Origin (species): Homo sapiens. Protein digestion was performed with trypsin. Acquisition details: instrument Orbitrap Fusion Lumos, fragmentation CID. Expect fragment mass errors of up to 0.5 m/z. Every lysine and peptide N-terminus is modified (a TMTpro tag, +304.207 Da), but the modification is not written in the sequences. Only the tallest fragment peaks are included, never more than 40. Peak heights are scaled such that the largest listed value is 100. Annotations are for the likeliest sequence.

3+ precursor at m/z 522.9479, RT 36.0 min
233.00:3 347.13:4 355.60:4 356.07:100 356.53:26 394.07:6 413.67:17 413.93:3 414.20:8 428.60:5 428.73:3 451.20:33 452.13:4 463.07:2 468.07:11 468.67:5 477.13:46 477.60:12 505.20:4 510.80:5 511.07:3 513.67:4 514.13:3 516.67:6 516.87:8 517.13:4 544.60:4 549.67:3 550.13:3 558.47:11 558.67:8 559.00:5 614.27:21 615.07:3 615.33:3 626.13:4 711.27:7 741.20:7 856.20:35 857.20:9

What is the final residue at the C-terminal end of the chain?
K = lysine.

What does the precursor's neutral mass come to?
That works out to 1565.822 Da: (m/z − 1.00728) × 3.

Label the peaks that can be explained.
451.20 y1 +K, 614.27 y2 +Y, 711.27 y3 +P, 356.07 y3++, 413.67 y4++ +D, 463.07 b2 +AS, 626.13 b3 +Y, 741.20 b4 +D, 856.20 b5 +D, 428.60 b5++, 477.13 b6++ +P, 558.47 b7++ +Y, 468.07 b6-H2O++, 452.13 y1 isotope, 615.07 y2 isotope, 857.20 b5 isotope

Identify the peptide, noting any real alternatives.
ASYDDPYK
Assignment confidence: confident

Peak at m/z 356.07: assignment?
m/z 356.07 is labelled y3++, which refers to the last 3 residues (PYK), charge 2+.

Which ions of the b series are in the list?
b2, b3, b4, b5, b6 and b7.

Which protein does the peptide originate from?
RNA-binding protein 14 (RBM14, Q96PK6), residues 586 to 593.

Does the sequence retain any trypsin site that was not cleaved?
Missed sites: 0.